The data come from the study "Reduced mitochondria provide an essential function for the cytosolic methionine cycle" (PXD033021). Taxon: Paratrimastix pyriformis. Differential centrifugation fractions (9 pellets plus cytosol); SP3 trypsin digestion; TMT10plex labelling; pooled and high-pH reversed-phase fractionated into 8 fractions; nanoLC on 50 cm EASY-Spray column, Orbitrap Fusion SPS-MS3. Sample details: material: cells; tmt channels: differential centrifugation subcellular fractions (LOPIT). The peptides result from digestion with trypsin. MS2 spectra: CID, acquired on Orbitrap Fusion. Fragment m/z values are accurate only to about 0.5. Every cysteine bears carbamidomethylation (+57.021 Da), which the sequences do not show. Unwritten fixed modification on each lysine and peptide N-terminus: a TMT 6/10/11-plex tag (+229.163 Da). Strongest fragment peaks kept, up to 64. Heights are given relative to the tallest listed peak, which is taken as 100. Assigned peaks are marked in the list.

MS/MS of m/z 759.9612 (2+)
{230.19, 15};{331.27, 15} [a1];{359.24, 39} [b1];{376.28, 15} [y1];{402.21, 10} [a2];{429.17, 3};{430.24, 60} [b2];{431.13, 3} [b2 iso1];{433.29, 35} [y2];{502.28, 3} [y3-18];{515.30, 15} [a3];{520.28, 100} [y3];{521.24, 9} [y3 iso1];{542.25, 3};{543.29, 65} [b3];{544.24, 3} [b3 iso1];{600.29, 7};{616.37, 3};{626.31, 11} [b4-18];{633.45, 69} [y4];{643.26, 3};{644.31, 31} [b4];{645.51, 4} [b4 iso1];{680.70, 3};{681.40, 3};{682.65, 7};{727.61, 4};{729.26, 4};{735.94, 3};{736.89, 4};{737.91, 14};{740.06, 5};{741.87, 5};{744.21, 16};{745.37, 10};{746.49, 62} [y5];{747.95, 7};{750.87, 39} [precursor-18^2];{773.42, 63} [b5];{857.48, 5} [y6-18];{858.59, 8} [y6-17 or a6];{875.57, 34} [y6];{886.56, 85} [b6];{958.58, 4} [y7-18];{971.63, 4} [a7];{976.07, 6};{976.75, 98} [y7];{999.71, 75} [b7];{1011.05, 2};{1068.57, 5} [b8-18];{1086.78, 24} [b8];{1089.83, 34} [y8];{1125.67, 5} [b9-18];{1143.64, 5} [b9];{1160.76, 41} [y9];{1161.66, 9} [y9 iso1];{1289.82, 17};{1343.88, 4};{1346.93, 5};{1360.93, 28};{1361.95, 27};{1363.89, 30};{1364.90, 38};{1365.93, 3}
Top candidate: EAITELISGK (0.99)
Mods: only the fixed ones
Chemical formula: C62[13C]8H121N13[15N]2O21
Backbone bonds with an ion: 9 of 9
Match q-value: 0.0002